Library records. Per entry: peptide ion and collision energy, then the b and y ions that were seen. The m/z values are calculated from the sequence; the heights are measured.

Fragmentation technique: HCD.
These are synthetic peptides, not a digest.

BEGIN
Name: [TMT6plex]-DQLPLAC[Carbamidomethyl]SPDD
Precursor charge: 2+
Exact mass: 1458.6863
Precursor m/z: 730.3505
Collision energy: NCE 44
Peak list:
134.045 2.0 y1
249.072 12.0 y2
345.197 40.0 b1
346.124 44.0 y3
433.157 6.0 y4
473.256 100.0 b2
586.340 93.0 b3
683.393 15.0 b4
796.477 19.0 b5
867.514 8.0 b6
1027.544 1.0 b7
END

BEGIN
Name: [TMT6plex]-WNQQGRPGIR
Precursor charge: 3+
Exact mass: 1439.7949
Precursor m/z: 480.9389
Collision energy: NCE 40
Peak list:
175.119 80.0 y1
221.642 15.0 y4^2+
288.203 5.0 y2
299.693 1.0 y5^2+
328.204 7.0 y6^2+
345.224 12.0 y3
392.233 3.0 y7^2+
416.250 28.0 b1
442.277 100.0 y4
456.262 5.0 y8^2+
500.270 12.0 b6^2+
513.284 17.0 y9^2+
530.292 43.0 b2
548.796 1.0 b7^2+
577.307 14.0 b8^2+
633.849 11.0 b9^2+
655.400 2.0 y6
658.351 22.0 b3
783.458 2.0 y7
786.410 5.0 b4
843.431 8.0 b5
911.517 2.0 y8
1025.560 3.0 y9
END

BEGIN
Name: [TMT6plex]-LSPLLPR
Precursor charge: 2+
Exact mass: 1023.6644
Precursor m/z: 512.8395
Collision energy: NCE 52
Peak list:
175.119 38.0 y1
272.172 34.0 y2
343.254 43.0 b1
385.256 5.0 y3
430.286 100.0 b2
498.340 4.0 y4
527.339 9.0 b3
595.393 6.0 y5
640.423 17.0 b4
682.425 5.0 y6
END

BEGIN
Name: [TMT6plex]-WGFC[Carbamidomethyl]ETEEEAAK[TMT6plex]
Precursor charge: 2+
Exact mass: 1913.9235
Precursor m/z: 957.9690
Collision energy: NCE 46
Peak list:
376.276 93.0 y1
416.250 98.0 b1
447.313 56.0 y2
473.271 100.0 b2
518.350 44.0 y3
620.339 55.0 b3
647.393 18.0 y4
776.435 11.0 y5
780.370 39.0 b4
905.478 5.0 y6
909.413 39.0 b5
1006.525 4.0 y7
1010.460 12.0 b6
1139.503 14.0 b7
1268.546 10.0 b8
1397.588 7.0 b9
END

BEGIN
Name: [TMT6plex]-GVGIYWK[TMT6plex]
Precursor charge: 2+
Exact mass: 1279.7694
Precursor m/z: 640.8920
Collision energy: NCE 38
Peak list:
287.192 76.0 b1
376.276 91.0 y1
386.260 55.0 b2
443.282 90.0 b3
556.366 100.0 b4
562.355 82.0 y2
719.429 70.0 b5
725.418 72.0 y3
838.502 12.0 y4
895.524 36.0 y5
905.508 17.0 b6
994.592 12.0 y6
END

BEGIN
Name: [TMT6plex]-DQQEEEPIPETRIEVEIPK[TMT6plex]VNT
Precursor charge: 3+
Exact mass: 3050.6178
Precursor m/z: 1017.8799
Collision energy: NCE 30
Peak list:
345.197 43.0 b1
473.256 15.0 b2
601.314 15.0 b3
690.435 3.0 y4
730.357 20.0 b4
763.959 3.0 y11^2+
787.488 50.0 y5
814.483 100.0 y12^2+
841.415 15.0 b12^2+
859.399 25.0 b5
879.004 3.0 y13^2+
900.572 16.0 y6
927.530 32.0 y14^2+
962.479 20.0 b14^2+
988.442 57.0 b6
1029.614 9.0 y7
1032.599 63.0 y16^2+
1076.534 27.0 b16^2+
1085.495 6.0 b7
1097.120 16.0 y17^2+
1128.683 11.0 y8
1133.076 13.0 b17^2+
1161.641 10.0 y18^2+
1198.579 31.0 b8
1226.163 9.0 y19^2+
1257.725 5.0 y9
1290.192 5.0 y20^2+
1354.221 10.0 y21^2+
1370.809 5.0 y10
1424.674 14.0 b10
END

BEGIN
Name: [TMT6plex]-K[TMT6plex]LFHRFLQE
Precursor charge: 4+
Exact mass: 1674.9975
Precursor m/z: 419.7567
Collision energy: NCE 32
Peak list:
148.060 21.0 y1
294.218 13.0 b1^2+
328.885 3.0 b4^3+
350.760 28.0 b2^2+
380.918 100.0 b5^3+
424.294 34.0 b3^2+
429.941 56.0 b6^3+
467.636 53.0 b7^3+
492.823 10.0 b4^2+
510.322 31.0 b8^3+
570.874 2.0 b5^2+
644.408 2.0 b6^2+
700.950 2.0 b7^2+
END

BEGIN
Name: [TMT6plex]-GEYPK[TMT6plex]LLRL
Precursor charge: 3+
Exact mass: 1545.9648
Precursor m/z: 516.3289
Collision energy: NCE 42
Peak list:
132.102 3.0 y1
287.192 6.0 b1
288.203 9.0 y2
401.287 7.0 y3
416.234 42.0 b2
484.845 11.0 y6^2+
514.371 5.0 y4
517.308 100.0 b5^2+
566.376 11.0 y7^2+
573.850 42.0 b6^2+
579.298 43.0 b3
630.392 29.0 b7^2+
630.898 22.0 y8^2+
968.682 5.0 y6
END

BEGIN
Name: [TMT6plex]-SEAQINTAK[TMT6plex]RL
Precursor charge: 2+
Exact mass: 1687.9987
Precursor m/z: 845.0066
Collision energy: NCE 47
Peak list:
288.203 12.0 y2
317.202 61.0 b1
446.245 100.0 b2
517.282 57.0 b3
645.341 82.0 b4
645.461 7.0 y3
716.498 9.0 y4
758.425 30.0 b5
817.546 7.0 y5
872.468 19.0 b6
931.589 12.0 y6
973.515 9.0 b7
1243.768 12.0 y9
END

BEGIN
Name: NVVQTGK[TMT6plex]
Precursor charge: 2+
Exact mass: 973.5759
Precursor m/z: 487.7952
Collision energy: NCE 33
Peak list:
214.119 89.0 b2
313.187 31.0 b3
376.276 9.0 y1
433.297 47.0 y2
534.345 100.0 y3
662.403 78.0 y4
761.472 50.0 y5
END